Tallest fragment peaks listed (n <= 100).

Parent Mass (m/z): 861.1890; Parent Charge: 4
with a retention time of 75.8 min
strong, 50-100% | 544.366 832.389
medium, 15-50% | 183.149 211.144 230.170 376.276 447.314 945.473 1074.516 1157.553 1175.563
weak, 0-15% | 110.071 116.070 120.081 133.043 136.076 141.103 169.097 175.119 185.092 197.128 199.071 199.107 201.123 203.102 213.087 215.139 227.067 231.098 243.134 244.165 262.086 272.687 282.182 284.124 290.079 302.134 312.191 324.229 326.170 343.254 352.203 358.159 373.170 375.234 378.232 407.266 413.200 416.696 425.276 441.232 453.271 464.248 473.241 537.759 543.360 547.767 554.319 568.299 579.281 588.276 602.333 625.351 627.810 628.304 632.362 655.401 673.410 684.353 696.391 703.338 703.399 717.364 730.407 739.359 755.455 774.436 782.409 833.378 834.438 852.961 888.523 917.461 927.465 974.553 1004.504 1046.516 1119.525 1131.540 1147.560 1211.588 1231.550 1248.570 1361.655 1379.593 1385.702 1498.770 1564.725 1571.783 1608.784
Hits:
* (+42.01)-SDK(+229.16)DDIETPLLTEAAPILEDGNC(+57.02)EPAK(+229.16) 99%
Mods: acetylation on the N-terminus, a TMT 6/10/11-plex tag on K3, carbamidomethylation on C23 and a TMT 6/10/11-plex tag on K27
Chemical formula: C142[13C]8H243N33[15N]2O54S
Share of listed intensity explained: 81%
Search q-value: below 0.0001
From protein: Protein FAM114A2 (FAM114A2, Q9NRY5)
Stretches of unproven order: S1-K3, P9-L10, T12-A15, P16-I17, G21-C23
Annotated peaks: {"133.043": "imm(C(cam))", "141.103": "internal AP-CO", "169.097": "internal AP", "183.149": "internal PL-CO", "197.128": "internal LT-H2O", "199.107": "internal TP", "203.102": "internal ET-CO", "211.144": "internal PL", "213.087": "internal ET-H2O", "215.139": "internal LT", "227.067": "b2-H2O", "230.170": "intact tag", "231.098": "internal ET", "243.134": "internal IE", "262.086": "internal C(+57.02)E-CO", "272.687": "y3^2", "282.182": "internal API", "284.124": "internal TEA-H2O", "290.079": "internal C(+57.02)E", "302.134": "internal TEA", "312.191": "internal TPL", "324.229": "internal PLL", "358.159": "internal DIE", "373.170": "internal TEAA", "376.276": "y1", "416.696": "b5^2", "425.276": "internal TPLL", "441.232": "internal IETP", "447.314": "y2", "453.271": "internal PILE", "473.241": "b6^2", "537.759": "b7^2", "544.366": "y3", "554.319": "internal PLLTE", "568.299": "internal PILED", "579.281": "b8-H2O^2", "602.333": "b3", "625.351": "internal PLLTEA", "627.810": "b9-H2O^2", "628.304": "b9-NH3^2", "655.401": "y4-H2O", "673.410": "y4", "684.353": "b10-H2O^2", "717.364": "b4", "832.389": "b5", "927.465": "b6-H2O", "945.473": "b6", "1004.504": "y7", "1046.516": "a7", "1074.516": "b7", "1119.525": "y8", "1147.560": "a8", "1157.553": "b8-H2O", "1175.563": "b8", "1231.550": "y9-NH3", "1248.570": "y9", "1361.655": "y10", "1385.702": "b10", "1498.770": "b11", "1571.783": "y12"}

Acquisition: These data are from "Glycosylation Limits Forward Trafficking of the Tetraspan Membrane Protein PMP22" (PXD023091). Sample from Homo sapiens. Proteolytic enzyme: trypsin. Which fragmentation method? HCD.